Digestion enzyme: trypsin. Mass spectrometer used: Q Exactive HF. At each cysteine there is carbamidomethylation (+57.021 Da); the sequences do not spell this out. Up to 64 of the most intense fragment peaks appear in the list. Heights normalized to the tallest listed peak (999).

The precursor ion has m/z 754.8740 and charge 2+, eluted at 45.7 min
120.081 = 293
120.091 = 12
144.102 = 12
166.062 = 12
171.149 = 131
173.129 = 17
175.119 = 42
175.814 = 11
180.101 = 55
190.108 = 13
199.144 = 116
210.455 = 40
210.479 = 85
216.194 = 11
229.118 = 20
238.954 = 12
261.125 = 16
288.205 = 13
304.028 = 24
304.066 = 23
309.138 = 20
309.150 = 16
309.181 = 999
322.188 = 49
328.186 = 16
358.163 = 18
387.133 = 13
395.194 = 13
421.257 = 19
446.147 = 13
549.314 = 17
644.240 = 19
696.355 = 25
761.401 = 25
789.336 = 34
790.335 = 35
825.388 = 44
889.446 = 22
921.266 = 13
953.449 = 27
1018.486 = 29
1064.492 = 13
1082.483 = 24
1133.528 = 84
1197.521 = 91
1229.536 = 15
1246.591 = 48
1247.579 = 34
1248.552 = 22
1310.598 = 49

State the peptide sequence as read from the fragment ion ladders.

Charge 2+ and m/z 754.8740 put the neutral mass of the precursor at 1507.733 Da.

Start at 19.018 (water plus a proton) and follow the y series from the C-terminus:
y1 175.119: +156.101 = R
y2 322.188: +147.069 = F
y3 421.257: +99.069 = V
y4 549.314: +128.057 = Q
y5 696.355: +147.041 = M(+15.99)
y6 825.388: +129.033 = E
y7 953.449: +128.061 = Q
y8 1082.483: +129.034 = E
y9 1197.521: +115.038 = D
y10 1310.598: +113.077 = L/I
Step from the final y ion to the whole peptide (MH+): 198.14 = maybe V + V

That gives [198.14]LDEQEM[+15.9949]QVFR; these steps do not settle the rest. Mass does not tell L from I, so L stands for either.

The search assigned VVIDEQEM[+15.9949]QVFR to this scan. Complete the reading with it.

198.14 Da is VV, whose residues add up to 198.137.
Whole peptide: calculated 1507.734 Da, measured 1507.733.

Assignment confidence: secure, 99%
Peak assignments:
m/z 120.08: immonium F
m/z 171.15: a2
m/z 175.12: y1
m/z 199.14: b2
m/z 322.19: y2
m/z 328.19: internal VID
m/z 358.16: internal IDE
m/z 421.26: y3
m/z 549.31: y4
m/z 696.36: y5
m/z 825.39: y6
m/z 953.45: y7
m/z 1064.49: y8-H2O
m/z 1082.48: y8
m/z 1133.53: y9-CH4SO
m/z 1197.52: y9
m/z 1310.60: y10